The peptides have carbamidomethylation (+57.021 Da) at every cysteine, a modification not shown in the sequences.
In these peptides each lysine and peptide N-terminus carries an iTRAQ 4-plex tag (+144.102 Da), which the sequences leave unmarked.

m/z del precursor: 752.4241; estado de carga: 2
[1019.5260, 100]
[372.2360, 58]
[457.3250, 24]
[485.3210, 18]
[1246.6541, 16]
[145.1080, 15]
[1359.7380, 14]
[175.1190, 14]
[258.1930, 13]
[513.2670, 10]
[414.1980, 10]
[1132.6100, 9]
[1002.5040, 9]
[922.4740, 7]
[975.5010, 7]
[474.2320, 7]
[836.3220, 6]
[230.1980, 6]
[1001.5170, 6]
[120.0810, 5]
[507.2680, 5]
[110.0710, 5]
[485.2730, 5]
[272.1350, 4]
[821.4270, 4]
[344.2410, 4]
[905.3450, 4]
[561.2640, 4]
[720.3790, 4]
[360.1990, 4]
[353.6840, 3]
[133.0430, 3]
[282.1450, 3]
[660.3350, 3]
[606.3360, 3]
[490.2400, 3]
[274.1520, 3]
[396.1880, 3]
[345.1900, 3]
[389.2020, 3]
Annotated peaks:
175.1190 → y1 +R
360.1990 → y3 +AN
507.2680 → y4 +F
606.3360 → y5 +V
720.3790 → y6 +N
821.4270 → y7 +T
922.4740 → y8 +T
1019.5260 → y9 +P
1132.6100 → y10 +I
1246.6541 → y11 +N
258.1930 → b1 +L
372.2360 → b2 +N
485.3210 → b3 +I
272.1350 → y2-NH3
490.2400 → y4-NH3
1001.5170 → y9-H2O
1002.5040 → y9-NH3
230.1980 → a1
344.2410 → a2
457.3250 → a3
414.1980 → PTTN internal
513.2670 → PTTNV internal
660.3350 → PTTNVF internal
120.0810 → imm(F)
145.1080 → tag ion
Call: LNIPTTNVFANR
P(correct): 99%
Other candidates: none
Elemental formula: C64[13C]3H110N19[15N]O19
Precursor error: +0.6 ppm
Matched intensity: 83%
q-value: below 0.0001
Precursor neutral mass: 1502.834 Da
Order not shown by the fragments: A10-N11

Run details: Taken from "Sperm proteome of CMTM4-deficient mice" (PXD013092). Sample source (organism): Mus musculus. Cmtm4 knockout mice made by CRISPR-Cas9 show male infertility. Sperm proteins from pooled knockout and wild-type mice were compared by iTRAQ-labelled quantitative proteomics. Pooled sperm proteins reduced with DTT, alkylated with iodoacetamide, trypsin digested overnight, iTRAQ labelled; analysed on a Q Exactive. Sample details: material: sperm; itraq mix: Cmtm4 knockout and wild type. The protease here was trypsin. The instrument in this experiment was Q Exactive.